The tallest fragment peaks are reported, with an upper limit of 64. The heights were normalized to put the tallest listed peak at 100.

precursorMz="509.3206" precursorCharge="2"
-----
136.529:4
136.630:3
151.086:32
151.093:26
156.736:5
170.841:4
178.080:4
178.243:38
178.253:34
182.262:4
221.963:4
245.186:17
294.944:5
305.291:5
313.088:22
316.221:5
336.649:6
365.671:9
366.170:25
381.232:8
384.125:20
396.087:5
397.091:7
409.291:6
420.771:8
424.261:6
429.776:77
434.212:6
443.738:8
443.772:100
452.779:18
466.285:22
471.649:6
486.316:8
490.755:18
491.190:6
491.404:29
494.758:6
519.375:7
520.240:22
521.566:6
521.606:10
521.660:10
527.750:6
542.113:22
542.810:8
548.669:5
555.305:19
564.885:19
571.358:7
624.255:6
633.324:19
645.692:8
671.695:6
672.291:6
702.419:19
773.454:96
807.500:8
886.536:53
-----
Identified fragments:
- 245.19: y2 +LL
- 316.22: y3 +A
- 807.50: y7
- 452.78: y8^2 +P
- 702.42: b6
- 773.45: b7 +A
- 886.54: b8 +L
- 443.77: b8^2
Proposed sequence: LPKSYIALL
Confidence in the match: secure, 99%
Next best: none
Modifications: none
Formula: C50H84N10O12
Calculated mass: 1016.6270 Da
Mass error: -0.4 ppm
Share of listed intensity explained: 32%
Cleavages seen: 5 of 8
Residues whose order the peaks leave open: K3-I6

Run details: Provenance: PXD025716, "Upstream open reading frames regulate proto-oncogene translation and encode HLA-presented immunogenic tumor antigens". Derived from Homo sapiens. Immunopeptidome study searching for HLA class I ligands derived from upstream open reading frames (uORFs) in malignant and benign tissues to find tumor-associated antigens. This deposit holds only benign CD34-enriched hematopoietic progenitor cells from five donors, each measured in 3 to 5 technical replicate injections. Experimental condition: material: CD34-enriched hematopoietic progenitor cells from mobilized blood; clinical group: benign (no hematological malignancy); extract: HLA class I peptides (W6/32 immunoaffinity); method: nano-LC-MS/MS, Orbitrap Fusion Lumos, CID, positive. The peptides were measured without protease digestion. Method used for fragmentation: CID.